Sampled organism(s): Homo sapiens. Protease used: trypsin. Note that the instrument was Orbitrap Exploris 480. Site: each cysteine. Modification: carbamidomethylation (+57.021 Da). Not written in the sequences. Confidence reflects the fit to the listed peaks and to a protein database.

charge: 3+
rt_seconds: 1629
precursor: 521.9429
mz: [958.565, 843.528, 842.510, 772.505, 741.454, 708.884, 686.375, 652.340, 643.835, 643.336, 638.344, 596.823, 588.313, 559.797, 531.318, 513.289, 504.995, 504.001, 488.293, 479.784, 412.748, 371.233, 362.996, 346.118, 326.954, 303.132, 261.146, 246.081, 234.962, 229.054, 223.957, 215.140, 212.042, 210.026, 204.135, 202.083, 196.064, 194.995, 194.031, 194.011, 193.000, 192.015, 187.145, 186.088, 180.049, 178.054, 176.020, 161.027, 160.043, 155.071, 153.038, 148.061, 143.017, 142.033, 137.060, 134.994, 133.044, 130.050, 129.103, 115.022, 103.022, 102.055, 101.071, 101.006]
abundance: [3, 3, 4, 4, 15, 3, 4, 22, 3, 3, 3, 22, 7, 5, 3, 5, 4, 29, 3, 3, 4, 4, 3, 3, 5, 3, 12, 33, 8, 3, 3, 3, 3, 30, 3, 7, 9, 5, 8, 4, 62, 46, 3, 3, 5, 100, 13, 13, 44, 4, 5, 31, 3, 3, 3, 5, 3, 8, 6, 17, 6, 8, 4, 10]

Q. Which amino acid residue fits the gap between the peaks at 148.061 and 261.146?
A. The residue mass of leucine or isoleucine (L/I) is 113.084, which matches the gap of 113.085.

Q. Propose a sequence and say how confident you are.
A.
  TSKKITIADCGQLE - high

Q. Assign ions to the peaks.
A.
ion	m/z
immonium Q	101.071
immonium E	102.055
y1-H2O	130.050
immonium C(cam)	133.044
y1	148.061
y2	261.146
b9^2+	479.784
b10^2+	559.797
b11^2+	588.313
b12-H2O^2+	643.336
b12-NH3^2+	643.835
b12^2+	652.340
b13^2+	708.884
b7	772.505
b8	843.528
b9	958.565